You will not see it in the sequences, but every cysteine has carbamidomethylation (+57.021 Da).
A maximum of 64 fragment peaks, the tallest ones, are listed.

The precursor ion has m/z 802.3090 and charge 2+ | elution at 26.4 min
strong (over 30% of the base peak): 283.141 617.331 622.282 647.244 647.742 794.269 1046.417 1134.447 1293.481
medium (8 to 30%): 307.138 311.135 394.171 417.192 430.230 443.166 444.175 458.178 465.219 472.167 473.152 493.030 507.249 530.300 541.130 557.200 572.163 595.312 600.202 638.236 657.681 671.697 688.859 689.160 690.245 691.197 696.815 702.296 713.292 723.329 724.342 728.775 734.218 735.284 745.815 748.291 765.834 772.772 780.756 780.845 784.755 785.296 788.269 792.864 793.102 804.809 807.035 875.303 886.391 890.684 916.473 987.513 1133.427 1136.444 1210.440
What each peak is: 283.141 (a2) | 307.138 (y2) | 311.135 (b2) | 394.171 (y3) | 417.192 (TN(deam)LS internal) | 622.282 (y5) | 638.236 (y10-H2O++) | 647.244 (y10++) | 723.329 (y6) | 728.775 (y11++) | 886.391 (y7) | 1046.417 (y8) | 1210.440 (b9) | 1293.481 (y10)
What it could be: {"FYCSCYTN(deam)LSCK": "near certain"}
Mods: deamidation on N8 | Precursor mass error: -7.4 ppm | Explained intensity: 28% | Bond coverage: 8 of 11 | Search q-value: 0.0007 | Residues whose order the peaks leave open: C3-S4, N8-L9, C11-K12

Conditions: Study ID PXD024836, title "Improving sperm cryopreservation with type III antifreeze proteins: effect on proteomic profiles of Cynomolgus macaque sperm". The digest was prepared with trypsin. The measurements were made on timsTOF Pro.